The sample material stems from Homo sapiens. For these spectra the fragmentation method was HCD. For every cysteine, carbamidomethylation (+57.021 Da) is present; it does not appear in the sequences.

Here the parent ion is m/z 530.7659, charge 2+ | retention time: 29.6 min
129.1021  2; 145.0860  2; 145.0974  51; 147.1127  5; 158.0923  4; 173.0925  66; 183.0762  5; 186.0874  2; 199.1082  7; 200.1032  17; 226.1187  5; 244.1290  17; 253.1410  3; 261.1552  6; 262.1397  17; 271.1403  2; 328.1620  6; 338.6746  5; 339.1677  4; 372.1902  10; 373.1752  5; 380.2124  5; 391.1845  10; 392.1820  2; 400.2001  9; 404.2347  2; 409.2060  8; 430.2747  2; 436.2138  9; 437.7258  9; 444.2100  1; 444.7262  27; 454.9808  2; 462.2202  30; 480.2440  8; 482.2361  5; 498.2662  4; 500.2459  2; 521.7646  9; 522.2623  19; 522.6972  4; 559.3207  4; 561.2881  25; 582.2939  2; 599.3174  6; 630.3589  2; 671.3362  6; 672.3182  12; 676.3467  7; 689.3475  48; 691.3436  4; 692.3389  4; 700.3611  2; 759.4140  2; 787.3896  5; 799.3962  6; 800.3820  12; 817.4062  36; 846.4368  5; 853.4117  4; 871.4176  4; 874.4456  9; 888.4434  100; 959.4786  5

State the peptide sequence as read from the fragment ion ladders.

The neutral mass calculated from the precursor m/z 530.7659 and charge 2+ is 1059.517 Da.

y ions read from the C-terminal end; the starting point is water plus a proton (19.018):
y1 147.1127: +128.0949 = K
y2 262.1397: +115.0270 = D
y3 391.1845: +129.0448 = E
y4 462.2202: +71.0357 = A
y5 561.2881: +99.0679 = V
y6 689.3475: +128.0594 = Q
y7 817.4062: +128.0587 = Q
y8 888.4434: +71.0372 = A
y9 959.4786: +71.0352 = A
Interval from the last y ion to the full peptide (MH+): 101.05 = T

b series (read from the N-terminus; start 1.007, a proton):
b2 173.0925: +172.0852 = a gap, perhaps A + T
b3 244.1290: +71.0365 = A
b4 372.1902: +128.0612 = Q
b5 500.2459: +128.0557 = Q
b6 599.3174: +99.0715 = V
b8 799.3962: +200.0788 = a gap, perhaps A + E
From the last b ion up to MH+ less water: 243.12 = a gap, perhaps D + K, or G + W, or R + S

The peptide assignment is TAAQQVAEDK, for which the calculated mass is 1059.520 Da.

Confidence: 99%
Assigned peaks:
m/z 147.1127: y1
m/z 262.1397: y2
m/z 391.1845: y3
m/z 462.2202: y4
m/z 561.2881: y5
m/z 689.3475: y6
m/z 817.4062: y7
m/z 409.2060: y7^2+
m/z 888.4434: y8
m/z 444.7262: y8^2+
m/z 959.4786: y9
m/z 480.2440: y9^2+
m/z 173.0925: b2
m/z 244.1290: b3
m/z 372.1902: b4
m/z 500.2459: b5
m/z 599.3174: b6
m/z 799.3962: b8
m/z 129.1021: y1-H2O
m/z 373.1752: y3-H2O
m/z 444.2100: y4-H2O
m/z 671.3362: y6-H2O
m/z 672.3182: y6-NH3
m/z 800.3820: y7-NH3
m/z 400.2001: y7-H2O^2+
m/z 871.4176: y8-NH3
m/z 436.2138: y8-NH3^2+
m/z 226.1187: b3-H2O
m/z 482.2361: b5-H2O
m/z 582.2939: b6-NH3
m/z 145.0974: a2
m/z 521.7646: precursor-H2O^2+
m/z 200.1032: int AQ
m/z 271.1403: int AAQ
m/z 328.1620: int AQQ